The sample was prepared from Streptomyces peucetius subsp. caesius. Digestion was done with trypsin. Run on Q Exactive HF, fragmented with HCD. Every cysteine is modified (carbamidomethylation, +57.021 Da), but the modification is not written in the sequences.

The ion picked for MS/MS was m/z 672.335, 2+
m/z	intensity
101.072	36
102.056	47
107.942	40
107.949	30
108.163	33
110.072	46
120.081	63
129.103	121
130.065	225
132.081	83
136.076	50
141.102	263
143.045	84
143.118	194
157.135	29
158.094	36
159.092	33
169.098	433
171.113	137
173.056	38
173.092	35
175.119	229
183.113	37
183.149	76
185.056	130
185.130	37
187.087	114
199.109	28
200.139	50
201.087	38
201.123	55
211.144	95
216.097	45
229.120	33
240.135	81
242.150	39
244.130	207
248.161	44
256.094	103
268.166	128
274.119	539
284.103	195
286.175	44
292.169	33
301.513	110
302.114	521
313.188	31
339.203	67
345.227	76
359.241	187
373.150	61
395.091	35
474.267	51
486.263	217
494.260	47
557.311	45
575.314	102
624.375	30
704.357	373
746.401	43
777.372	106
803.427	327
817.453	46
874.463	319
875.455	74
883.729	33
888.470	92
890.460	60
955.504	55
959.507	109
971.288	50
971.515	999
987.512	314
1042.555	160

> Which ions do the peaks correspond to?
ion	m/z
Imm-E	102.056
int(AP-CO)	141.102
int(AV-CO)	143.118
int(AL-CO)	157.135
y1-NH3	158.094
Imm-W	159.092
int(AP)	169.098
int(AV)	171.113
y1	175.119
int(AL)	185.130
int(VE-CO)	201.123
int(VE)	229.120
int(APA)	240.135
int(PAV)	268.166
a2	274.119
b2-H2O	284.103
b2	302.114
int(APAV)	339.203
y3	359.241
b3	373.150
y4	474.267
y9^2	486.263
y5	575.314
y6	704.357
y7	803.427
y8	874.463
y9	971.515
y10	1042.555

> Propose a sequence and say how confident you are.
DWAPAVETDALR (confidence 99%)